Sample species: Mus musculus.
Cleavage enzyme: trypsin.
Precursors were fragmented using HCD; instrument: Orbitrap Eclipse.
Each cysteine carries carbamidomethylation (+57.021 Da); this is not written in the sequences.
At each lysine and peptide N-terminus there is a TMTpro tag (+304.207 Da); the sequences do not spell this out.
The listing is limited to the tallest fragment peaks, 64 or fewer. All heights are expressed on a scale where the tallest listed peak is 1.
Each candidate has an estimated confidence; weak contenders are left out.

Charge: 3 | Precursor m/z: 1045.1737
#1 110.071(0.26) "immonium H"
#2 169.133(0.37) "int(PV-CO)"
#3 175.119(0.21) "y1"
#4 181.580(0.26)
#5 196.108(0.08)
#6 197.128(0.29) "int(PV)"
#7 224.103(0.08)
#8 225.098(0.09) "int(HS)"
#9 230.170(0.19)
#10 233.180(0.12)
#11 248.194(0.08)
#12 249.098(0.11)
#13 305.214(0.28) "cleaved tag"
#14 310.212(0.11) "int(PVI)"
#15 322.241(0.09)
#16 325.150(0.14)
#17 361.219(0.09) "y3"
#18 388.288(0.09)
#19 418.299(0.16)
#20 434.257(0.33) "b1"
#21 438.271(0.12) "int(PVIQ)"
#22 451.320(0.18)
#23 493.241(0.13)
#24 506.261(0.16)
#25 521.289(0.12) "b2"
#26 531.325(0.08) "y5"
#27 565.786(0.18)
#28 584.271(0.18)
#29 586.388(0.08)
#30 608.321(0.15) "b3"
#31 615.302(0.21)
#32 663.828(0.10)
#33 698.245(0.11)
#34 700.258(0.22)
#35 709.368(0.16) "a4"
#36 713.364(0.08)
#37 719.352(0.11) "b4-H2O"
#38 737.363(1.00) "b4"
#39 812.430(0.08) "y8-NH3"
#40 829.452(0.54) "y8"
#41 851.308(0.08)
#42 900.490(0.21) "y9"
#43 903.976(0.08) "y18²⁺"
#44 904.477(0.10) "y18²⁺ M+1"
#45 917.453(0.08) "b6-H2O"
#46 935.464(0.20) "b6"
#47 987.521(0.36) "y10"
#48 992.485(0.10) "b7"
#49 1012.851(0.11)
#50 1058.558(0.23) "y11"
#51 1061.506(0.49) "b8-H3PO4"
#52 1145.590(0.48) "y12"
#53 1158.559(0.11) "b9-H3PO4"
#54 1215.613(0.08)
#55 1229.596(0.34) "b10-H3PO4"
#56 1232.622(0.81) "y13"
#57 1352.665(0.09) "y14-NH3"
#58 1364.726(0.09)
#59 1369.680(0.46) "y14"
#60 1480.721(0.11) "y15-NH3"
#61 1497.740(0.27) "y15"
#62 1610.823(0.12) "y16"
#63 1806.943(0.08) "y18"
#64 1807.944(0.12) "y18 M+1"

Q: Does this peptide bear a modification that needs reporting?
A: Yes. Modification(s): phosphorylation on S8.

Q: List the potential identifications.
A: {"ESSEPTGS(ph)PAPVIQHSSASAPSNGLSVR": "secure, 99%"}

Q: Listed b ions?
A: b1, b2, b3, b4, b6 and b7.